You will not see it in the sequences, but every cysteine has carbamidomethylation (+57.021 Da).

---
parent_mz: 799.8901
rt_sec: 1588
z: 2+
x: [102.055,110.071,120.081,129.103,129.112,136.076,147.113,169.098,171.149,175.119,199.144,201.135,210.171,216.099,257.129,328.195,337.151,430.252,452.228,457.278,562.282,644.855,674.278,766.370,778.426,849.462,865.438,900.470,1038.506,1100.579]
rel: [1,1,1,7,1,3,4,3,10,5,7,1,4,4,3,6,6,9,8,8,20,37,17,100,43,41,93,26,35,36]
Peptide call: VVTSESMVGFSEQAK (confidence 90%)
Mods: none | Cleavages seen: 5 of 14 | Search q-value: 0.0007 | Organism: Chlamydomonas reinhardtii | Measured neutral mass: 1597.766 Da
Annotation:
y(7)	766.370
y(8)	865.438
y(5)	562.282
a(2)	171.149
y(1)-H2O	129.103
b(2)	199.144
y(3)-H2O	328.195
y(1)	147.113
F immonium	120.081
E immonium	102.055

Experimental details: The analysed material came from Chlamydomonas reinhardtii. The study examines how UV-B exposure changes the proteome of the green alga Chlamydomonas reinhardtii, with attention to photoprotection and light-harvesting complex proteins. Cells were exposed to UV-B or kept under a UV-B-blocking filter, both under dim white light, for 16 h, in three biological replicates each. The sample: material: cells, membrane-enriched pellet; treatment: control (UV-B blocked); time: 16 h; medium: High Salt Medium. Enzyme used for proteolysis: trypsin. Mass spectrometer used: Q Exactive HF.